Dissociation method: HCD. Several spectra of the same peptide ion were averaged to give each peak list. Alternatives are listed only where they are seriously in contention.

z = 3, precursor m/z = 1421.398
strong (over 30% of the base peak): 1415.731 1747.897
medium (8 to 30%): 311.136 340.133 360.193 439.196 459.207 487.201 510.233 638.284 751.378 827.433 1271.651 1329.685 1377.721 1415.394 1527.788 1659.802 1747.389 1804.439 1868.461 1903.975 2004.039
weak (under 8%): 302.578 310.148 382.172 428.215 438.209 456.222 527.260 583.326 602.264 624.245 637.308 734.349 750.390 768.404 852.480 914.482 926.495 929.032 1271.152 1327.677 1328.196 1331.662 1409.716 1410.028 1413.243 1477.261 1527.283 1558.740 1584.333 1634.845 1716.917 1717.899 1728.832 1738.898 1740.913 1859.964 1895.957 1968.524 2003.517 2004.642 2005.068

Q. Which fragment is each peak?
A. 310.148 = b_3-H2O; 311.136 = b_3-NH3; 438.209 = b_4-H2O; 439.196 = b_4-NH3; 456.222 = b_4; 510.233 = b_5-NH3; 527.260 = b_5; 637.308 = b_6-H2O; 638.284 = b_6-NH3; 750.390 = b_7-H2O; 751.378 = y_14++; 768.404 = b_7; 827.433 = y_16-H2O++; 914.482 = y_8; 1271.651 = y_24++; 1328.196 = y_25++; 1329.685 = y_12; 1377.721 = y_26++; 1409.716 = b_27++; 1413.243 = y_27++; 1415.394 = p-H2O+++; 1415.731 = p-NH3+++; 1477.261 = y_28++; 1527.788 = y_29++; 1558.740 = y_15; 1584.333 = y_30++; 1634.845 = y_31++; 1728.832 = y_17; 1738.898 = b_33++; 1747.897 = y_33++; 1804.439 = y_34++; 1859.964 = y_35-NH3++; 1868.461 = y_35++; 1903.975 = y_36++; 2003.517 = y_38++; 2004.039 = y_19; 2005.068 = y_19 iso1

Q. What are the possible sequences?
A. {"QQAQAQLPETITQAVIGRPIN(deam)FQGLGGDEANTQAQGILER": "95%"}